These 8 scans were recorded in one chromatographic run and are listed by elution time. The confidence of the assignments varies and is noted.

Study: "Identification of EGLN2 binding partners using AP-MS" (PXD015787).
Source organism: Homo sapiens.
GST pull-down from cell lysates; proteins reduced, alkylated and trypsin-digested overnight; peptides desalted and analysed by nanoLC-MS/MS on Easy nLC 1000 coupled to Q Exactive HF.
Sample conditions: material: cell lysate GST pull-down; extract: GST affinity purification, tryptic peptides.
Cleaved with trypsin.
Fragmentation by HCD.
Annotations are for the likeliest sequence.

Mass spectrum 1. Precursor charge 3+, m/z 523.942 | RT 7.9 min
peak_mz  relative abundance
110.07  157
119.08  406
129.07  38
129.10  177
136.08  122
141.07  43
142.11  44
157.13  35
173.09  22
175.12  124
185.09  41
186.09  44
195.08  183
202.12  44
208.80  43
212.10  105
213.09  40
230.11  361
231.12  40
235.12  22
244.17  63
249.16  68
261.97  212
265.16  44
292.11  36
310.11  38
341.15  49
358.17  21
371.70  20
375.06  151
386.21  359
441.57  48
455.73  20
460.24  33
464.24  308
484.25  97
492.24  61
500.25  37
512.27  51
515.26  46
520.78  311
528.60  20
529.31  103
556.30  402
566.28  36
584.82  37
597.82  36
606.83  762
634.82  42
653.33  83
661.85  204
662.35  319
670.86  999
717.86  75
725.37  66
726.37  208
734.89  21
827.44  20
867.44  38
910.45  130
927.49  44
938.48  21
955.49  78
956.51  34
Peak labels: none made
Top hit: unidentified

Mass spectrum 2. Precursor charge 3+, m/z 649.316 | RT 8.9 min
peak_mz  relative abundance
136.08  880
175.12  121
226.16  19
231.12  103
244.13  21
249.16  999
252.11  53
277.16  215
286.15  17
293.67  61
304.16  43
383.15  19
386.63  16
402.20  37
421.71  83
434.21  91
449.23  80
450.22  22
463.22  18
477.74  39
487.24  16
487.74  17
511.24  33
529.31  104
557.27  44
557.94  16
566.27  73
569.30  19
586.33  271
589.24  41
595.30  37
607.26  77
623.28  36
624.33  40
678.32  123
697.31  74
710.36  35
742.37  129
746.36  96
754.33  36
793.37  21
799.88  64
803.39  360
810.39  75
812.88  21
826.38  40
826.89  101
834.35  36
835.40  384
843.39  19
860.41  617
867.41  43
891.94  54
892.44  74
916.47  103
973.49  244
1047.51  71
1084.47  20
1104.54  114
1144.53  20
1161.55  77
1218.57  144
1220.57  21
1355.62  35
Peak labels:
- y1, 175.12
- y2, 304.16
- y4, 586.33
- y4^2, 293.67
- y5, 746.36
- y6, 803.39
- y6^2, 402.20
- y7, 860.41
- y8, 973.49
- y9, 1104.54
- y10, 1218.57
- y11^2, 678.32
- y12^2, 742.37
- y13^2, 799.88
- y14^2, 835.40
- y14^3, 557.27
- y15^2, 891.94
- b2, 277.16
- b4, 463.22
- b7^2, 421.71
- y2-H2O, 286.15
- y4-NH3, 569.30
- y7-NH3, 843.39
- y14-NH3^2, 826.89
- b6-H2O, 710.36
- b14-H2O^2, 812.88
- a2, 249.16
- int. DK, 244.13
- int. HN, 252.11
- int. HNM, 383.15
- imm Y, 136.08
- y15^2 iso1, 892.44
Top hit: YIADKHNMLGGC[Carbamidomethyl]PK[Carbamidomethyl]ER (prob. 0.70); anything else (prob. 0.30)

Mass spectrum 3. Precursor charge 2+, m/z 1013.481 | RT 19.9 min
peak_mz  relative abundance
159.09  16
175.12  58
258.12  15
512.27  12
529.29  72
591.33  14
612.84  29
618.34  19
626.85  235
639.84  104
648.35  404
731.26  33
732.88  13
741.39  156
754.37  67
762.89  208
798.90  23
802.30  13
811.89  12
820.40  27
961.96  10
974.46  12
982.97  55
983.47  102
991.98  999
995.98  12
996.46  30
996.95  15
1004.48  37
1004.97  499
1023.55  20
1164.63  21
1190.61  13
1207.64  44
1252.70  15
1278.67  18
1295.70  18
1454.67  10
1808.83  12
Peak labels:
- y1, 175.12
- y4, 529.29
- y10^2, 612.84
- y11, 1295.70
- y11^2, 648.35
- y14^2, 762.89
- y15^2, 820.40
- b2, 258.12
- b7, 731.26
- b8, 802.30
- y8-NH3, 1023.55
- y10-NH3, 1207.64
- y11-NH3, 1278.67
- y11-NH3^2, 639.84
- y14-NH3^2, 754.37
- y15-NH3^2, 811.89
- parent-H2O^2, 1004.48
- parent-NH3^2, 1004.97
- imm W, 159.09
Top hit: WAEDGGDAPSPSK[Carbamyl]RPWAR (prob. 0.40); anything else (prob. 0.60)

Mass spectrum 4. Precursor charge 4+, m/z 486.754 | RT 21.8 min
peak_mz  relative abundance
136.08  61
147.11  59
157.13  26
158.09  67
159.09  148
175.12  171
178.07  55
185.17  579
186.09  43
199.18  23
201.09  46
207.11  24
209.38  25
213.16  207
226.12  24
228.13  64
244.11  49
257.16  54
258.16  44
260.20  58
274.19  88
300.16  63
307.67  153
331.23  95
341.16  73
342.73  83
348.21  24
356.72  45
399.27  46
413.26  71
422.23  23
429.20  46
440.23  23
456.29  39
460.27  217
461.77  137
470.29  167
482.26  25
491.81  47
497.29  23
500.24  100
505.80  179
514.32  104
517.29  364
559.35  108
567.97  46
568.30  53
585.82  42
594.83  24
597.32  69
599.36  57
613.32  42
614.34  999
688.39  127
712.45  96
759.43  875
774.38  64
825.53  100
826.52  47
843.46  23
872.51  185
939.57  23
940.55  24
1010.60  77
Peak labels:
- y1, 175.12
- y2, 274.19
- y3, 460.27
- y4, 517.29
- y5, 614.34
- y5^2, 307.67
- y6, 774.38
- b5, 599.36
- b6^2, 356.72
- b7^2, 413.26
- b8, 939.57
- b8^2, 470.29
- b9, 1010.60
- b9^2, 505.80
- b10^2, 585.82
- y1-NH3, 158.09
- y2-NH3, 257.16
- y5-NH3, 597.32
- b2-NH3, 226.12
- b6-NH3^2, 348.21
- b8-NH3^2, 461.77
- b9-NH3^2, 497.29
- int. NA, 186.09
- int. LN, 228.13
- int. GW, 244.11
- int. PGW, 341.16
- imm W, 159.09
Top hit: [Carbamidomethyl]-KGDKILLNAC[Carbamidomethyl]C[Carbamidomethyl]PGWVR (prob. 0.35); K[Carbamidomethyl]GDKILLNAC[Carbamidomethyl]C[Carbamidomethyl]PGWVR (prob. 0.25); KGDK[Carbamidomethyl]ILLNAC[Carbamidomethyl]C[Carbamidomethyl]PGWVR (prob. 0.05); anything else (prob. 0.35)
These differ only in where the modification sits.

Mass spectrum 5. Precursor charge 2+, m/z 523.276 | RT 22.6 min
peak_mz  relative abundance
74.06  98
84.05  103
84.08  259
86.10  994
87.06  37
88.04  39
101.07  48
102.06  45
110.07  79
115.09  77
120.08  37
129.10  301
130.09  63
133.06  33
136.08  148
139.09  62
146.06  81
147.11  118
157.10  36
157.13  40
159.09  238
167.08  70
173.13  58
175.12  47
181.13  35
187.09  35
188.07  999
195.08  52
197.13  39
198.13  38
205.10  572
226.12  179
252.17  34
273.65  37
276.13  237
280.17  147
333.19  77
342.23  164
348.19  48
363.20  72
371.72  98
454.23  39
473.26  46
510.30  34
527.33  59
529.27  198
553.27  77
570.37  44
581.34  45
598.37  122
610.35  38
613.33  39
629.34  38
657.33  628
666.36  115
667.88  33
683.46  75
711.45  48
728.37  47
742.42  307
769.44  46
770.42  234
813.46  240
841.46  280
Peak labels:
- y1, 205.10
- y2, 276.13
- b5, 529.27
- b6, 657.33
- b7, 770.42
- b8, 841.46
- y1-H2O, 187.09
- a2, 173.13
- a6, 629.34
- a7, 742.42
- a8, 813.46
- imm Q-NH3, 84.05
- imm L/I, 86.10
- imm D, 88.04
- imm Q, 101.07
- imm W, 159.09
Top hit: SIRGDQIAW (prob. 0.95)
Protein match: Prolyl hydroxylase EGLN2 (EGLN2, Q96KS0)
Termini: one end was not made by the enzyme

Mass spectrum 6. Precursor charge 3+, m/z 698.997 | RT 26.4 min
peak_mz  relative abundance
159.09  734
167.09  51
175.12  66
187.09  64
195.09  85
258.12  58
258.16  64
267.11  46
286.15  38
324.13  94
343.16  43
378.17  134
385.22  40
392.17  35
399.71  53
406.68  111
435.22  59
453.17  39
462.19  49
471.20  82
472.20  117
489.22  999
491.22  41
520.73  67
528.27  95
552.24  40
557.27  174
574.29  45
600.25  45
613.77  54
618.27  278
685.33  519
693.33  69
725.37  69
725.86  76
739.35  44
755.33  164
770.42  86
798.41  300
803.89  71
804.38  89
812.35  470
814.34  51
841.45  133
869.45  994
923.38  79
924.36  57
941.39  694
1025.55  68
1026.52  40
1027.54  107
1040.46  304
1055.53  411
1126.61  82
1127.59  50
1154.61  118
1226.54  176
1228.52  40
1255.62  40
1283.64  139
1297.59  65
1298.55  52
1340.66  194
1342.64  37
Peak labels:
- y1, 175.12
- y3, 392.17
- y4, 489.22
- y5, 618.27
- y6, 755.33
- y6^2, 378.17
- y7, 812.35
- y7^2, 406.68
- y8, 941.39
- y8^2, 471.20
- y9, 1040.46
- y9^2, 520.73
- y10, 1226.54
- y10^2, 613.77
- y11, 1297.59
- b3, 385.22
- b5, 557.27
- b6, 685.33
- b6^2, 343.16
- b7, 798.41
- b7^2, 399.71
- b8, 869.45
- b8^2, 435.22
- b9, 1055.53
- b9^2, 528.27
- b10, 1154.61
- b11, 1283.64
- b12, 1340.66
- b14^2, 803.89
- y4-NH3, 472.20
- y5-H2O, 600.25
- y8-H2O, 923.38
- y8-NH3, 924.36
- y8-H2O^2, 462.19
- a7, 770.42
- a8, 841.45
- a9, 1027.54
- parent-NH3^3, 693.33
- int. GH-CO, 167.09
- int. GH, 195.09
- int. AW, 258.12
- int. HE, 267.11
- int. EGH, 324.13
- int. EGHE, 453.17
- imm W, 159.09
- b14^2 iso1, 804.38
Top hit: [Formyl]-SIRGDQIAWVEGHEPGC[Carbamidomethyl]R (prob. 0.45); S[Formyl]IRGDQIAWVEGHEPGC[Carbamidomethyl]R (prob. 0.35); anything else (prob. 0.20)
These differ only in where the modification sits.
Protein match: Prolyl hydroxylase EGLN2 (EGLN2, Q96KS0)

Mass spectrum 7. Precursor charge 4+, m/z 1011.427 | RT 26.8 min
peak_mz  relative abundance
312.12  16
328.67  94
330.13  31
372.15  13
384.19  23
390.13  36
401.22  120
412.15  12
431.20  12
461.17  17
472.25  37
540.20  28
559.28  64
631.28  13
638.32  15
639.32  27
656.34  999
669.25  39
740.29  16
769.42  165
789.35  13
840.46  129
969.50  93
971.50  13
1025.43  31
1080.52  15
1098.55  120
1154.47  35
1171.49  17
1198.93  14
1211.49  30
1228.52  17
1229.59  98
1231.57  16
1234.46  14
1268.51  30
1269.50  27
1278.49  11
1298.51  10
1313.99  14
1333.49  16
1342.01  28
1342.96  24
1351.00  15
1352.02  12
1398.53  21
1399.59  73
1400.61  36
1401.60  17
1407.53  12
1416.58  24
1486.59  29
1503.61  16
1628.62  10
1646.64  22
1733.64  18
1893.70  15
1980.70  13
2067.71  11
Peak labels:
- y3, 401.22
- y4, 472.25
- y5, 559.28
- y6, 656.34
- y6^2, 328.67
- y7, 769.42
- y8, 840.46
- y9, 969.50
- y10, 1098.55
- y11, 1229.59
- b10, 1228.52
- b12, 1416.58
- b13, 1503.61
- y3-NH3, 384.19
- y6-H2O, 638.32
- b3-NH3, 412.15
- b4-NH3, 540.20
- b5-NH3, 669.25
- b6-NH3, 740.29
- b8-NH3, 1025.43
- b9-NH3, 1154.47
- b10-NH3, 1211.49
- b11-NH3, 1268.51
- b13-NH3, 1486.59
- b15-NH3, 1733.64
- b17-NH3, 1980.70
- b23-H2O^2, 1234.46
- b25-NH3^2, 1313.99
- b26-H2O^2, 1342.01
- b31-H2O^2, 1628.62
- int. EAE-H2O, 312.12
- int. EAE, 330.13
- int. NQE, 372.15
- int. MEE, 390.13
- int. GLME, 431.20
- int. MEEA, 461.17
Top hit: QE[Carbamidomethyl]NQEAEREGGMSC[Carbamidomethyl]SC[Carbamidomethyl]SSGSGEASAGLMEEALPSAPER (prob. 0.25); [Carbamidomethyl]-QENQEAEREGGMSC[Carbamidomethyl]SC[Carbamidomethyl]SSGSGEASAGLMEEALPSAPER (prob. 0.10); anything else (prob. 0.65)
These differ only in where the modification sits.

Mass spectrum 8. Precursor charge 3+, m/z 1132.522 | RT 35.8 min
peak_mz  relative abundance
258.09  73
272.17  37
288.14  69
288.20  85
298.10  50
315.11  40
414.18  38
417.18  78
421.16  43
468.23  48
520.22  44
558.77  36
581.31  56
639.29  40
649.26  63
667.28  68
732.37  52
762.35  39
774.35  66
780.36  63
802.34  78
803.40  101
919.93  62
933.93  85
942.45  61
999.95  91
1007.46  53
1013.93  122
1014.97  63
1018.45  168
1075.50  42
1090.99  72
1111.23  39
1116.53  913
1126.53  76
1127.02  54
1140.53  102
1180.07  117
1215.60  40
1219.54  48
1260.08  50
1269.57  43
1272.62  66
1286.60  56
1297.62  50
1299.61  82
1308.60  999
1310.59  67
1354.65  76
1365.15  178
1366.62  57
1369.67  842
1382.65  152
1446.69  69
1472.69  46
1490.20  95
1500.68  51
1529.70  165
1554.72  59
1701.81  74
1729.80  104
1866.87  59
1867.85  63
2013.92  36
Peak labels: none made
Top hit: not identified